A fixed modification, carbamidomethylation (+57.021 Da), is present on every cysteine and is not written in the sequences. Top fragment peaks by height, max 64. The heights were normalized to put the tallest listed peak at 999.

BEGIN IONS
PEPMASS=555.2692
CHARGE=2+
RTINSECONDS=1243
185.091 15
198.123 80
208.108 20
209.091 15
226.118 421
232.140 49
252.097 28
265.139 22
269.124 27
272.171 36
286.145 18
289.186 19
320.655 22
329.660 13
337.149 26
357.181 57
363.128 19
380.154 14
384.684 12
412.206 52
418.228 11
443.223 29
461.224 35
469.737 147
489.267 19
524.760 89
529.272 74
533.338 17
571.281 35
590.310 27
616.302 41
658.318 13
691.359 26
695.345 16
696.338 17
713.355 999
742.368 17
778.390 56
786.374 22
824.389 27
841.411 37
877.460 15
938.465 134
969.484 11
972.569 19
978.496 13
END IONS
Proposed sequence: (carb)-QPQPSPAEGR - high, 99%
PTMs: carbamylation on the N-terminus | Molecular formula: C45H72N16O17 | Precursor error: -2.1 ppm | Explained intensity: 78% | Protein match: Methionine--tRNA ligase, cytoplasmic (MARS1, P56192) | Protein positions: 205-214 | Stretches of unproven order: P6-E8, G9-R10
Explained peaks: [(713.355, "y7"), (226.118, "internal PQ"), (469.737, "y9^2+"), (938.465, "y9"), (198.123, "internal PQ-28"), (529.272, "y5"), (357.181, "y7^2+"), (412.206, "y8-18^2+"), (232.140, "y2"), (616.302, "y6"), (841.411, "y8"), (461.224, "y9-17^2+"), (252.097, "b2-17"), (824.389, "y8-17"), (269.124, "b2"), (265.139, "y5^2+"), (695.345, "y7-18"), (185.091, "internal PS"), (380.154, "b3-17")]

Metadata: The sample was sourced from Homo sapiens. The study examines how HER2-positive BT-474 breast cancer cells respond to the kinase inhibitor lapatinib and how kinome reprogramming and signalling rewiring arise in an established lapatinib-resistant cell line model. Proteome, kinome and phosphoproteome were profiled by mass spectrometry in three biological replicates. The sample: strain: BT-474; material: cultured breast cancer cells; extract: full proteome, hydrophilic strong anion exchange fractionation; fraction: 4. Proteins were proteolysed with trypsin. MS2 fragmentation method: HCD.